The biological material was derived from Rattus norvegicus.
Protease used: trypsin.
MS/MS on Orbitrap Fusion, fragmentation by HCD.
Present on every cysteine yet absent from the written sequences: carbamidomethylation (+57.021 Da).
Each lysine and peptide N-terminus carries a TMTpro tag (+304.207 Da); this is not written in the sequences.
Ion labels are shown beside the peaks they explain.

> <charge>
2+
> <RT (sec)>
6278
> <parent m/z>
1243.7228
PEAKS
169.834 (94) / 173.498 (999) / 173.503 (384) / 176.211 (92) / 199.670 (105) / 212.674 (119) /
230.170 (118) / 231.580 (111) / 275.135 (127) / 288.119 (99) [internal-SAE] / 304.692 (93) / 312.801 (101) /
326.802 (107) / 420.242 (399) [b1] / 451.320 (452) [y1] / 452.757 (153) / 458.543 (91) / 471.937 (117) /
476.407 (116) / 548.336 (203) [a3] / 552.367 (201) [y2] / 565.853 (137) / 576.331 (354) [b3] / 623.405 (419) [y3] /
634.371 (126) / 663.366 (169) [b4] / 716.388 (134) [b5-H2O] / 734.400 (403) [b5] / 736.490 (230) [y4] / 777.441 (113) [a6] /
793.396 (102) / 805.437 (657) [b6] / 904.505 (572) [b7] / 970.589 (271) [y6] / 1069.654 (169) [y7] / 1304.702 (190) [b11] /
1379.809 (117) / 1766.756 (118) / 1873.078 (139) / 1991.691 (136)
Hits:
1) DGVSAAVISAELVSFLATK - very strong
Chemical formula: C100[13C]14H190N22[15N]4O34; Calculated mass: 2485.4289 Da; Precursor error: +0.9 ppm; Taxon: Rattus norvegicus